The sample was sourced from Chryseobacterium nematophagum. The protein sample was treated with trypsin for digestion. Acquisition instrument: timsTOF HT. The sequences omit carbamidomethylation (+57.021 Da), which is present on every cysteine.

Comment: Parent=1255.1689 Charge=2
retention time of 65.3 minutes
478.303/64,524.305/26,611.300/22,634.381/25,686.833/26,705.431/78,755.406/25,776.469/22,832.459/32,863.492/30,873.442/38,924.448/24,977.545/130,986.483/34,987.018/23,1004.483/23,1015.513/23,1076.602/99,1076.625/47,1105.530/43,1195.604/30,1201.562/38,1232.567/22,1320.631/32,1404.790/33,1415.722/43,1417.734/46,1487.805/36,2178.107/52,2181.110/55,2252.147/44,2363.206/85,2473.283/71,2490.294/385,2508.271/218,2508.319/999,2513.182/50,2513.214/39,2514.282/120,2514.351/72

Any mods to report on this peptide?
No, none to report.

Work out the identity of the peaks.
977.545,y9
1076.602,y10
2363.206,b22
705.431,y6
478.303,y4
1105.530,b10
1415.722,b13-H2O
873.442,b8
1201.562,b11-H2O
1487.805,y14-H2O
986.483,b9-H2O
1404.790,y13
1320.631,b12
863.492,y8
524.305,b5-H2O
1004.483,b9
776.469,y7

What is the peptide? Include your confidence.
VDILTTETMTNTLVNSAQVFAIK
Reliability: 0.99